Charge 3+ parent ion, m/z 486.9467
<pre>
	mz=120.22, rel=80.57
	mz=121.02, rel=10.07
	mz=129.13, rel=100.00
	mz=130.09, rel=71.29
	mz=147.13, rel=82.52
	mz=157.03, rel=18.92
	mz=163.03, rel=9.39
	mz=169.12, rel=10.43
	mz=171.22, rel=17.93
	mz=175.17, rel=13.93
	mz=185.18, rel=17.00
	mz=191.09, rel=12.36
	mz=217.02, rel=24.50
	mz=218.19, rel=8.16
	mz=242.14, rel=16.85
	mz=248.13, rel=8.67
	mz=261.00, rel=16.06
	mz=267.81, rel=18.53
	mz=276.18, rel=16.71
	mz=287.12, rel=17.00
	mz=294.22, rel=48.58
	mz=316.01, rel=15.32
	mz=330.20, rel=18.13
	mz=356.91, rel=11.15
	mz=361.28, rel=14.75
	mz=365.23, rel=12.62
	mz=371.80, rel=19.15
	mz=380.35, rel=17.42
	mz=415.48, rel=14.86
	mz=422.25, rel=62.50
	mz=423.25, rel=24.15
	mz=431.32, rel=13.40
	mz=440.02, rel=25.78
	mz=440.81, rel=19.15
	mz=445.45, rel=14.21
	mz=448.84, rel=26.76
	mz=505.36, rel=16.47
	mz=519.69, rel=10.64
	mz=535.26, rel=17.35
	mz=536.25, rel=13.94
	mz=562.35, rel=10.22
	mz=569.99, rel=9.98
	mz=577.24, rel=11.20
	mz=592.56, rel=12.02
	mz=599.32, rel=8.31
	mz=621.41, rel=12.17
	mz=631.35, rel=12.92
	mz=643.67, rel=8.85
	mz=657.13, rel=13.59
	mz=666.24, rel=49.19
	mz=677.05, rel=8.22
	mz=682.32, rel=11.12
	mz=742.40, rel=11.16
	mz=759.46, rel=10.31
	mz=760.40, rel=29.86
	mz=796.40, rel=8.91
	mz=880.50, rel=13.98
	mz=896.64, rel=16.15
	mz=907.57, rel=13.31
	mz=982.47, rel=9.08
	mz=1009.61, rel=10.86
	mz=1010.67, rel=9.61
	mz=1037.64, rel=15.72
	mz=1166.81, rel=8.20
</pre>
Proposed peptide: KFRFPTFLGAFK, probability 99%
Precursor error: -0.0 ppm; Matched intensity: 46%; Backbone bonds with an ion: 9 of 11; Protein's organism: Mycolicibacterium smegmatis; Observed mass: 1457.818 Da; Residues whose order the peaks leave open: R3-F4, P5-T6
What each peak is: y1-18 = 129.13, y1 = 147.13, imm. F = 120.22, y4 = 422.25, y11^2 = 666.24, y2 = 294.22, y4 13C = 423.25, b6-18^2 = 380.35, y5 = 535.26, b2 = 276.18, b8 = 1037.64, y8 = 880.50, b11^2 or y11-18^2 = 657.13, y3 = 365.23, y10^2 = 592.56, y6 = 682.32, b6-18 = 759.46, b4-17 = 562.35, a2 = 248.13

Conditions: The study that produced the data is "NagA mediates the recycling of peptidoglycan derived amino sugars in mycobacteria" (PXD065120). The sample material stems from Mycolicibacterium smegmatis. Experimental condition: material: whole cells; medium: Middlebrook 7H9; time: mid-exponential phase (OD600 0.8); genotype: wild type. Peptides were generated by digestion with trypsin. Source instrument: Orbitrap Fusion. The fragment scans are low resolution (about ±0.5 m/z).